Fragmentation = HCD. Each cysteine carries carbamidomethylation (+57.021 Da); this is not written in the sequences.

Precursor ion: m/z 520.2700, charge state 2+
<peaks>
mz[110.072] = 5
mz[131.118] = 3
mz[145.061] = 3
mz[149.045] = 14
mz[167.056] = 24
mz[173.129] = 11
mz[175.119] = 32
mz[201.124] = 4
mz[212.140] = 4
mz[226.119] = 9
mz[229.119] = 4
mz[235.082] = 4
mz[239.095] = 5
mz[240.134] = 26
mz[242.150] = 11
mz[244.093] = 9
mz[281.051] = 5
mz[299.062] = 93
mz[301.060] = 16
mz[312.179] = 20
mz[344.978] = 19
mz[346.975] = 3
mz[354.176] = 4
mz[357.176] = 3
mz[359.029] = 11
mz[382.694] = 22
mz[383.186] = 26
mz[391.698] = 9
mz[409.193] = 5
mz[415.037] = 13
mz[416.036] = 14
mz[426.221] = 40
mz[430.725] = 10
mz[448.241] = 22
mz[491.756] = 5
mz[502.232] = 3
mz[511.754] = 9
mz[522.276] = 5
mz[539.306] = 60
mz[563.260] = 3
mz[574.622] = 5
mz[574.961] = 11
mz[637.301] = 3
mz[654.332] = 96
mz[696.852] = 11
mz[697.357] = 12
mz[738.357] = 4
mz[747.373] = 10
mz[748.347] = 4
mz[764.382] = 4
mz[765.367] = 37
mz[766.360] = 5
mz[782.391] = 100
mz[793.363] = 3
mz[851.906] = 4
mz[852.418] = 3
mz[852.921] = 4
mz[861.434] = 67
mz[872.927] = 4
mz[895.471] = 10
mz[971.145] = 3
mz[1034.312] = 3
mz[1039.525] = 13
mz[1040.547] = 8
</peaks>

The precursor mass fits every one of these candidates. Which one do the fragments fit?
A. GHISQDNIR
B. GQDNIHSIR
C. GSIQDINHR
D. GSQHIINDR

C. How many b and y ions does each candidate match? 2 for A, 2 for B, 11 for C and 5 for D.

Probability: 99%
Annotation: 110.072 is Imm-H, 145.061 is b2, 173.129 is int. SI-CO, 175.119 is y1, 201.124 is int. SI, 229.119 is int. DI, 240.134 is b3-H2O, 242.150 is int. IQ, 244.093 is int. QD, 312.179 is y2, 357.176 is int. IQD, 382.694 is y6-H2O^2, 383.186 is y6-NH3^2, 391.698 is y6^2, 409.193 is y3-NH3, 426.221 is y3, 448.241 is y7^2, 491.756 is y8^2, 511.754 is parent-NH3^2, 522.276 is y4-NH3, 539.306 is y4, 637.301 is y5-NH3, 654.332 is y5, 764.382 is y6-H2O, 765.367 is y6-NH3, 782.391 is y6, 895.471 is y7, 1039.525 is parent